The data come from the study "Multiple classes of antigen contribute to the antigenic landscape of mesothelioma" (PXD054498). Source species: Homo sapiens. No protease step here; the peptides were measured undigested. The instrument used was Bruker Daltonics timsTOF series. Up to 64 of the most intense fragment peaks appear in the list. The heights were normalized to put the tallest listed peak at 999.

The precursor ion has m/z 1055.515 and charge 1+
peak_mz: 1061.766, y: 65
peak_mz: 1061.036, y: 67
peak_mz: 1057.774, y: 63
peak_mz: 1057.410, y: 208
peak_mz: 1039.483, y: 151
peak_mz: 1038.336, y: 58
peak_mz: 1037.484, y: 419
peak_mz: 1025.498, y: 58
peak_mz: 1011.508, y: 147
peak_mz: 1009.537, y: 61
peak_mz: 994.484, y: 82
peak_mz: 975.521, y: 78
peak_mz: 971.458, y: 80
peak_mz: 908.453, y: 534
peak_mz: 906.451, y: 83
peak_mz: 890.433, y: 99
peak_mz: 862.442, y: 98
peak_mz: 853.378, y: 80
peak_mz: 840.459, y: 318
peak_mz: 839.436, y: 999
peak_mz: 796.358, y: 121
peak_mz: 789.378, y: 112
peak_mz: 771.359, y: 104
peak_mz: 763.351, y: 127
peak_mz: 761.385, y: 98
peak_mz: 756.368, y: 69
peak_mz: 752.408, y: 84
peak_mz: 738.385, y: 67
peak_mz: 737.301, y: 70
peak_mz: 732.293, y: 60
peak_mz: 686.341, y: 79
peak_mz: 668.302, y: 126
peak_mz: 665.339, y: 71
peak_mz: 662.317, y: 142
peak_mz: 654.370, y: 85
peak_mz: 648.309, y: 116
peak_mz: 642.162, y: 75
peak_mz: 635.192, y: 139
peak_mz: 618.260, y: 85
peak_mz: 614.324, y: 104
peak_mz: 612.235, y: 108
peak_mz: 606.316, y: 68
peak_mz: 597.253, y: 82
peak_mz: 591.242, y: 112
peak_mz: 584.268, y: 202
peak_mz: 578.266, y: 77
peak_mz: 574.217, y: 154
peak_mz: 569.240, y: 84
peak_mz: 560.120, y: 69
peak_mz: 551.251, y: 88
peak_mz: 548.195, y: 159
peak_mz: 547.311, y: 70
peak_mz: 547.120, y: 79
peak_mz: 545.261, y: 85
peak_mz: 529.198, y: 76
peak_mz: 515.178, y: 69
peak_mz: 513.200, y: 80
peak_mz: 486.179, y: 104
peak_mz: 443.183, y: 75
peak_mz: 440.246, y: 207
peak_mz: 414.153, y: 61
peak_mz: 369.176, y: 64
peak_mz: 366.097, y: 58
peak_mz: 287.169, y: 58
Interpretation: SESRMVVTF, probability 99%
Matched intensity: 30%
Source protein: General transcription factor II-I (GTF2I, P78347)
Protein positions: 17-25
Taxon: Homo sapiens
Residues the ladder does not order: S1-E2, R4-M5
Fragment assignments:
m/z 752.41: y6
m/z 839.44: y7
m/z 591.24: b5
m/z 789.38: b7
m/z 890.43: b8
m/z 443.18: b4-NH3
m/z 574.22: b5-NH3
m/z 771.36: b7-H2O
m/z 761.39: a7
m/z 862.44: a8
m/z 1037.48: prec-H2O